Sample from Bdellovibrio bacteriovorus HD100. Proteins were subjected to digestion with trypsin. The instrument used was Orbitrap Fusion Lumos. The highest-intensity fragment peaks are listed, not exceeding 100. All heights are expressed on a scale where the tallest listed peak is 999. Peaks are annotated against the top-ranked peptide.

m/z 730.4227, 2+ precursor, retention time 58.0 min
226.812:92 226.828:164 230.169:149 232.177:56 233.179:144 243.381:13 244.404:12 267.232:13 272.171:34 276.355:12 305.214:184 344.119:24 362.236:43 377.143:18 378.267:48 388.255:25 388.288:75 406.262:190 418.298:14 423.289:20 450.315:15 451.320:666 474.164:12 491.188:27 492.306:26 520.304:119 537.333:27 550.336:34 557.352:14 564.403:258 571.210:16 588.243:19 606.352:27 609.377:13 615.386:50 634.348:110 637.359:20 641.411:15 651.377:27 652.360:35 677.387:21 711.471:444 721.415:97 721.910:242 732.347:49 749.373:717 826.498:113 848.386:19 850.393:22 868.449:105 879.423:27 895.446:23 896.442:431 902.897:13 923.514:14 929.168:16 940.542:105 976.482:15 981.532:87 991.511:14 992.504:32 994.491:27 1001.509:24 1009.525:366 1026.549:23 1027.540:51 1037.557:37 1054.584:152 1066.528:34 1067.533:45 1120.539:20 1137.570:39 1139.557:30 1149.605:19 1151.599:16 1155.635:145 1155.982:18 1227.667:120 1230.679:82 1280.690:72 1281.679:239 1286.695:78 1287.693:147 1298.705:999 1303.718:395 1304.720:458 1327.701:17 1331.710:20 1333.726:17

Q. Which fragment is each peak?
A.
305.214: intact tag
344.119: NND internal
377.143: NDF internal
378.267: a1
406.262: b1
451.320: y1
491.188: NNDF internal
492.306: a2
520.304: b2
564.403: y2
606.352: a3
634.348: b3
711.471: y3
721.415: precursor-H2O^2
721.910: precursor-NH3^2
732.347: b4-NH3
749.373: b4
826.498: y4
868.449: a5
879.423: b5-NH3
896.442: b5
923.514: y5-NH3
940.542: y5
981.532: a6
991.511: b6-H2O
992.504: b6-NH3
1009.525: b6
1037.557: y6-NH3
1054.584: y6

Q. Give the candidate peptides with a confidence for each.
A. {"(+304.21)-TNNDFLK(+304.21)": "confident, 99%"}